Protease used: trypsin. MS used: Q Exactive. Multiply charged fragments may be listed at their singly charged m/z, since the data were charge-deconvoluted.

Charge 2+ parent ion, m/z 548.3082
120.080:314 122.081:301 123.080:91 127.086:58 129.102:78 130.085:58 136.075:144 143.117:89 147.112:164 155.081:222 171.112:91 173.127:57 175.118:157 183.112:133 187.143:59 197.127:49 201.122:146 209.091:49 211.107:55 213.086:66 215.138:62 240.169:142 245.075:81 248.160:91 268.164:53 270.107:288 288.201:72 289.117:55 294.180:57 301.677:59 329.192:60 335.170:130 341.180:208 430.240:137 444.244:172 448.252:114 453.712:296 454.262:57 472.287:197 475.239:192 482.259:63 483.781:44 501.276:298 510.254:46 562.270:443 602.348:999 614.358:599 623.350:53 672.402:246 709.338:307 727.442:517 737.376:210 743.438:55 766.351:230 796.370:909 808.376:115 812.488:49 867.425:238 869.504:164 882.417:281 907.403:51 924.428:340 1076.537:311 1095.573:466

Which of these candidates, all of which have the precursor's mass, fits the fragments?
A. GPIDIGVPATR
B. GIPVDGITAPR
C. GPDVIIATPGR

Pick C, GPDVIIATPGR. Totals of matched b and y ions: 3 for A, 5 for B and 9 for C.

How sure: high, 90%
Fragment ions: 175.118 = y1; 329.192 = y3; 430.240 = y4; 501.276 = y5; 614.358 = y6; 727.442 = y7; 155.081 = b2; 270.107 = b3; 482.259 = b5; 127.086 = a2; 454.262 = a5